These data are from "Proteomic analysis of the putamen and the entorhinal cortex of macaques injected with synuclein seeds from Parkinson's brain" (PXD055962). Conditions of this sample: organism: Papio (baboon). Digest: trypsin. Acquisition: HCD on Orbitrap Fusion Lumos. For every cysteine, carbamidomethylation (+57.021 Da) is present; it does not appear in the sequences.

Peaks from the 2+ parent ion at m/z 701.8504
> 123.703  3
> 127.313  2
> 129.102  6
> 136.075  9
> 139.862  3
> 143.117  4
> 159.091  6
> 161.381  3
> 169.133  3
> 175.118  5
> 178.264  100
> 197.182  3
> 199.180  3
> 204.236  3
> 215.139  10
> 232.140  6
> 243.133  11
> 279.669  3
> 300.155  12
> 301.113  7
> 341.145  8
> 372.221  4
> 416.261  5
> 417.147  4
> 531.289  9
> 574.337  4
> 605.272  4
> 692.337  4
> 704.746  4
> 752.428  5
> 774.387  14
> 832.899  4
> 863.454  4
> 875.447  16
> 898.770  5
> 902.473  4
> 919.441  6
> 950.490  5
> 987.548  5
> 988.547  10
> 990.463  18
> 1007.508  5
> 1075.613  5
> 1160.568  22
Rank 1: LEGLDTGWDALGR [0.99]
PTMs: none; Molecular formula: C61H95N17O21; Monoisotopic mass: 1401.6888 Da; Cleavages seen: 8 of 12; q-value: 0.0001; Protein: Spectrin beta chain (SPTB, A0A096NVL3); Location: 1051-1063
Marked peaks:
* 175.118 = y1 +R
* 232.140 = y2 +G
* 416.261 = y4 +AL
* 531.289 = y5 +D
* 774.387 = y7 +GW
* 990.463 = y9 +DT
* 1160.568 = y11 +GL
* 243.133 = b2 +LE
* 300.155 = b3 +G
* 215.139 = a2
* 159.091 = imm(W)